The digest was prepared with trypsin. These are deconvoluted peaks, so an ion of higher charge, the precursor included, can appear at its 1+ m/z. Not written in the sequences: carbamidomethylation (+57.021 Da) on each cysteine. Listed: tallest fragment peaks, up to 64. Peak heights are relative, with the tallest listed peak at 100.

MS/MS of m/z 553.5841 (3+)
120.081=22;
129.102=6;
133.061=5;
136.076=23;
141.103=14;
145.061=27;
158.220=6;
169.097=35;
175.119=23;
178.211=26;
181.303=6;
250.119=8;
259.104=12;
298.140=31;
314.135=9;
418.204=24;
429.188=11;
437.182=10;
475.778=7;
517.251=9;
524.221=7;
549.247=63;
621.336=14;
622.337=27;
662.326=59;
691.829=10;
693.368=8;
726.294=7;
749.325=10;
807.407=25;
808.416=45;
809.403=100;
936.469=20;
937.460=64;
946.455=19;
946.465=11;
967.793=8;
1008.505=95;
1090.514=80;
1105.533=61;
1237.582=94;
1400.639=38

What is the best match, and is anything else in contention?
{"SGNYFGSHFIMGGER": "99%"}

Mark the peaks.
* 175.119 = y1 +R
* 418.204 = y4 +GGE
* 549.247 = y5 +M
* 662.326 = y6 +I
* 809.403 = y7 +F
* 946.455 = y8 +H
* 517.251 = y9++ +S
* 1090.514 = y10 +G
* 1237.582 = y11 +F
* 1400.639 = y12 +Y
* 145.061 = b2 +SG
* 259.104 = b3 +N
* 691.829 = y12-H2O++
* 749.325 = y13-NH3++
* 429.188 = internal FGSH
* 120.081 = imm(F)
* 136.076 = imm(Y)

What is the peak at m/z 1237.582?
The peak at m/z 1237.582 is the ion y11, which here means the last 11 residues (FGSHFIMGGER), charge 1+.